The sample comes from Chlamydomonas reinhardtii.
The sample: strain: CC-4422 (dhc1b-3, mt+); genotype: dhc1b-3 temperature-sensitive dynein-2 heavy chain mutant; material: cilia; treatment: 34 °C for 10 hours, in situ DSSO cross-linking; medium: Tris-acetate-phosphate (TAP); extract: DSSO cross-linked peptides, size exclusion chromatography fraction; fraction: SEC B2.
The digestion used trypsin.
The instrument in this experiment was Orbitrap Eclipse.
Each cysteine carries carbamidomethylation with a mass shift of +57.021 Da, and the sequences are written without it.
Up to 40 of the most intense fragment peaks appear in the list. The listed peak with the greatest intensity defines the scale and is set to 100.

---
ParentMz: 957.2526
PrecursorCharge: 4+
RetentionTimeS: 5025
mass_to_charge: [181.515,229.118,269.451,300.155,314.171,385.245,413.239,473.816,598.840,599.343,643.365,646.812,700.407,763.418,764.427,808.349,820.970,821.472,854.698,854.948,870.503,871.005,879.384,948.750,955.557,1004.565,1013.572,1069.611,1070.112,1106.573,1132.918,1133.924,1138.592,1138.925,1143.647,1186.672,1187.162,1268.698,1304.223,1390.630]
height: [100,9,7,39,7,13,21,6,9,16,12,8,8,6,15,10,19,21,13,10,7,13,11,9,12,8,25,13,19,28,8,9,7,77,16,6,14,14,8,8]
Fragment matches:
  643.365 y12++
  764.427 y14++
  820.970 y15++
  870.503 y16++
  955.557 y18++
  1069.611 y20++
  1186.672 y22++
  1138.592 y33+++
  229.118 b2
  300.155 b3
  413.239 b4
  598.840 y11-H2O++
  1268.698 y12-NH3
  1004.565 y19-NH3++
  385.245 a4
  314.171 int. EAL
  821.472 y15++ isotope
  871.005 y16++ isotope
  1070.112 y20++ isotope
Best match: VEALPPPSAGGDEAYSFLDGLVLELASRPGSLSLLER
Estimated probability: 0.90
Other contenders: none close
Error: -0.6 ppm
Explained intensity: 40%
Bond coverage: 10 of 36
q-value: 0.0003
From protein: Uncharacterized protein (CHLRE_13g564400v5, A8HRH3)
Taxon: Chlamydomonas reinhardtii
Order not fixed by the main ion series: V1-E2, P5-Y15, S16-F17, L18-D19, G20-L21, E24-L25, A26-R37